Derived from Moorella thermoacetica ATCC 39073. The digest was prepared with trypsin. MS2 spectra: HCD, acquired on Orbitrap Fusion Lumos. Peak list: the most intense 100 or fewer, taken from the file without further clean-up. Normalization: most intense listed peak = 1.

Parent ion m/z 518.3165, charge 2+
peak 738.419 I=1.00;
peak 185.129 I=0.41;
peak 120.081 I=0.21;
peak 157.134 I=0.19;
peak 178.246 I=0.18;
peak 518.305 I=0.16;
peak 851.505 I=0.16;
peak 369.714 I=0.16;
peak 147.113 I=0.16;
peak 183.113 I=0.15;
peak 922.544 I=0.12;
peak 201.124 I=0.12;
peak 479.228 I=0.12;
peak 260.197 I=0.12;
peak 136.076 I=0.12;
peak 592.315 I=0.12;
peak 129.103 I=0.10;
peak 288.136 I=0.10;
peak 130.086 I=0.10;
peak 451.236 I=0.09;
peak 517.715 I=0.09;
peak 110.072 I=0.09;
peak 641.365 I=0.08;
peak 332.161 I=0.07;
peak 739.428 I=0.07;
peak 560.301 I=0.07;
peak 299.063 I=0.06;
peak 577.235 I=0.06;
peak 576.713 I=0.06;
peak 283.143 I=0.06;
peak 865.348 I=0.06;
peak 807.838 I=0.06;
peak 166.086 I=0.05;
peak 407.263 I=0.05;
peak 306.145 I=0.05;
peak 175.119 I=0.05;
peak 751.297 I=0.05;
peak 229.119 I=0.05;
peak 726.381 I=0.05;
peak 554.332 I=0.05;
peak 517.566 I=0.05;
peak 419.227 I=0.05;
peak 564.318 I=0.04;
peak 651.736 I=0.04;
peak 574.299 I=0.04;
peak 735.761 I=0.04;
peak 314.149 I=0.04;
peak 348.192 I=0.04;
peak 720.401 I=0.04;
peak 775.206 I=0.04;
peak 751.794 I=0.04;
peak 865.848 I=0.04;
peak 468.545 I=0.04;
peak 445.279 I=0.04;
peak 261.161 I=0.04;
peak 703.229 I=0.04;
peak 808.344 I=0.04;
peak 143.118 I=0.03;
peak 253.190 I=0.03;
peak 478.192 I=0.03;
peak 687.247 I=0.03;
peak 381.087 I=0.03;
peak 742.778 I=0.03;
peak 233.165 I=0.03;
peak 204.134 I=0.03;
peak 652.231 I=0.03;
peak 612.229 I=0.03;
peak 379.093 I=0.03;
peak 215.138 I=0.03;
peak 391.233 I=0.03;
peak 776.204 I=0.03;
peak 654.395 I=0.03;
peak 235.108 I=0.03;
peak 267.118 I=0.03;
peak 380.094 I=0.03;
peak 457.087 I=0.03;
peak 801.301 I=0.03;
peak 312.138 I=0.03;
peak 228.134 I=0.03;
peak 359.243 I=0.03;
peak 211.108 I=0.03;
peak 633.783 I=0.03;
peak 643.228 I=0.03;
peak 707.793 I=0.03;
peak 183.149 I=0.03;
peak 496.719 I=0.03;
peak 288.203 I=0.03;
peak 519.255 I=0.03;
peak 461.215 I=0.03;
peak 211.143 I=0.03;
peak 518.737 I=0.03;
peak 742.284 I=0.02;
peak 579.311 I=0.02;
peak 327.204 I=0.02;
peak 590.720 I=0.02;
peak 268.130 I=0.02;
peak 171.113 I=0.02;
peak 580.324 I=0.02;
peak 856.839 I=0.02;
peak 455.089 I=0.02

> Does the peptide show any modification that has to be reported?
No reportable modification.

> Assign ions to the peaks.
  147.11 y1 +K
  260.20 y2 +L
  407.26 y3 +F
  554.33 y4 +F
  641.37 y5 +S
  738.42 y6 +P
  369.71 y6²⁺
  851.51 y7 +I
  922.54 y8 +A
  185.13 b2 +IA
  129.10 y1-H2O
  130.09 y1-NH3
  157.13 a2
  183.15 int(IP-CO)
  211.14 int(IP)
  233.17 int(FL-CO)
  235.11 int(SF)
  261.16 int(FL)
  314.15 int(PSF-H2O)
  332.16 int(PSF)
  479.23 int(PSFF)
  592.32 int(PSFFL)
  120.08 F immonium
  739.43 y6 M+1

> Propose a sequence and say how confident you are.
{"IAIPSFFLK": 0.99}

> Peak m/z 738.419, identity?
The peak at m/z 738.419 is the ion y6, which here means the last 6 residues (PSFFLK), charge 1+.

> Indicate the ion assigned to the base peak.
m/z: 738.419 | Ion: y6 | Description: the last 6 residues (PSFFLK), charge 1+

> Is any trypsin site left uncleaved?
No missed cleavages.

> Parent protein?
Nucleoside ABC transporter membrane protein (Moth_1950, Q2RH41), residues 265 to 273 (shared; other genes: 2).